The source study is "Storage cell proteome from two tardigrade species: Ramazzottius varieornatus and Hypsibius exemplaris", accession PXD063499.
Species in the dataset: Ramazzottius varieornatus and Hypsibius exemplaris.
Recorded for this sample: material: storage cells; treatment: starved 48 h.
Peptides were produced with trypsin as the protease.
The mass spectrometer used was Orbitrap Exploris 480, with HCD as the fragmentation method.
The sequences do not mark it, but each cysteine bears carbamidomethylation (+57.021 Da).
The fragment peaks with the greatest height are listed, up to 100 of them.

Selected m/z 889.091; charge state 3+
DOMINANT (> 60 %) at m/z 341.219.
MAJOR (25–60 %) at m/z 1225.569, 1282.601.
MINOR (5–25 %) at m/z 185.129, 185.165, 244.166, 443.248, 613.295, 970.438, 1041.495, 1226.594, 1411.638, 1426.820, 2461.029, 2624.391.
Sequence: IVTEVGSPASANQEGPSASSYYEPPK (prob. 0.90)
Modifications: none
Molecular formula: C116H177N29O43
Share of listed intensity explained: 79%
Bonds covered: 8 of 25
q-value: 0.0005
Organism: Ramazzottius varieornatus
Ion assignments:
341.22 y(3)
1282.60 y(12)
1225.57 y(11)
970.44 y(8)
244.17 y(2)
1411.64 y(13)
613.30 y(11)++
443.25 b(4)
1041.50 y(9)
185.17 a(2)